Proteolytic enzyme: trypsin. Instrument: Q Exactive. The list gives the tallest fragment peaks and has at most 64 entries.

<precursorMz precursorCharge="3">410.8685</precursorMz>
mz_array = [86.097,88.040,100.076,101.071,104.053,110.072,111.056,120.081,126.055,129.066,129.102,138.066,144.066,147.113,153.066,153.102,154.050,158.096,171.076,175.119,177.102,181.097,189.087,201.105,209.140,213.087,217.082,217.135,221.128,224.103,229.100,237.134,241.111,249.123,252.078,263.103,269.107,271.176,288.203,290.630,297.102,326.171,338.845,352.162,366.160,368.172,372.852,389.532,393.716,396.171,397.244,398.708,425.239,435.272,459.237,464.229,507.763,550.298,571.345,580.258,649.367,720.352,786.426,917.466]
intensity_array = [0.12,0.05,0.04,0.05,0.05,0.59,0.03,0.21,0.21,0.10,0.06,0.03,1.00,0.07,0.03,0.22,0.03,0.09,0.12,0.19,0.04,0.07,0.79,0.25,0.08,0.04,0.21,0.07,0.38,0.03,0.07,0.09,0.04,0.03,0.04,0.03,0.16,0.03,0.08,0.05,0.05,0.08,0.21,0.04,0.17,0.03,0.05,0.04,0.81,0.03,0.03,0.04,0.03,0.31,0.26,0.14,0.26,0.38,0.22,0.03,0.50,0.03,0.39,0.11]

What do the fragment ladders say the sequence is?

From precursor m/z 410.8685 and charge 3+, the neutral mass comes to 1229.584 Da.

The y ladder begins at 19.018 (water plus a proton) and is read from the C-terminus:
y1 175.119: +156.101 = R
y2 288.203: +113.084 = L/I
y3 435.272: +147.069 = F
y4 550.298: +115.026 = D
y5 649.367: +99.069 = V
y6 786.426: +137.059 = H
y7 917.466: +131.040 = M
From the final y ion to the full peptide (MH+): 313.12 = a gap that this step does not resolve

Together the steps give [gap 313.12]MHVDFLR, with each open stretch written as its mass. Each L may be isoleucine.

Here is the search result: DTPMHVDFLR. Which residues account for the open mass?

313.12 Da is DTP, whose residues add up to 313.127.
Whole peptide: calculated 1229.586 Da, measured 1229.584.

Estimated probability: 99%
Peak annotations: 393.716 y6 2+ | 189.087 a2 | 110.072 imm. H | 649.367 y5 | 786.426 y6 | 550.298 y4 | 435.272 y3 | 507.763 y8 2+ | 459.237 y7 2+ | 201.105 int. PM-CO | 338.845 y8 3+ | 120.081 imm. F | 217.082 b2 | 175.119 y1 | 366.160 int. PMH | 269.107 int. MH | 86.097 imm. L/I | 917.466 y7 | 237.134 int. HV | 209.140 int. HV-CO | 288.203 y2 | 229.100 int. PM | 88.040 a1 | 104.053 imm. M | 241.111 int. MH-CO | 352.162 int. HVD | 271.176 y2-NH3 | 368.172 int. MHV | 580.258 int. PMHVD | 263.103 int. DF